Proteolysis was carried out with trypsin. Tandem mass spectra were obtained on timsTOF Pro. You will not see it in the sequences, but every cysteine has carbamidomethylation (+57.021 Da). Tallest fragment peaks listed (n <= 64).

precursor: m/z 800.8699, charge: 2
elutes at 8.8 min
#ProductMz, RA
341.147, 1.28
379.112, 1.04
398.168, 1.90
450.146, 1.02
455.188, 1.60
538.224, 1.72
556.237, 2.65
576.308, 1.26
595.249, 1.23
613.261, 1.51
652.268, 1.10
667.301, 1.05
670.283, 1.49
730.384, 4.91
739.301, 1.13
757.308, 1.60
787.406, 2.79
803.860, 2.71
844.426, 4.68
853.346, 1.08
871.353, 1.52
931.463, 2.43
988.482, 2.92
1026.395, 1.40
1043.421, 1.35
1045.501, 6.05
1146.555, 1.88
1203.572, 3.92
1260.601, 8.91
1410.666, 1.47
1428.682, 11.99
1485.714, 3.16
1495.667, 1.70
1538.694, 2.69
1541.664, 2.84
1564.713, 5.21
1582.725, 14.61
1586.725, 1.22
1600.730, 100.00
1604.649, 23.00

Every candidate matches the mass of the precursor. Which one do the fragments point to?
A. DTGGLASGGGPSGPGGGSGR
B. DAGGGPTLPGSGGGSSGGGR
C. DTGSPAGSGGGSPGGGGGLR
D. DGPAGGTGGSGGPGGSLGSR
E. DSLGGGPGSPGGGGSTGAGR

D. Tally of matched b and y ions: 1 for A, 5 for B, 1 for C, 20 for D and 1 for E.

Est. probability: 99%
Interpreted peaks: 1600.730 precursor; 1428.682 y18; 1260.601 y16; 1045.501 y13; 730.384 y8; 844.426 y10; 1203.572 y15; 1485.714 y19; 988.482 y12; 787.406 y9; 556.237 b7; 931.463 y11; 398.168 b5; 1146.555 y14; 538.224 b7-H2O; 455.188 b6; 757.308 b10; 871.353 b12; 613.261 b8; 670.283 b9; 1410.666 y18-H2O; 341.147 b4; 576.308 y6; 595.249 b8-H2O; 739.301 b10-H2O; 652.268 b9-H2O; 853.346 b12-H2O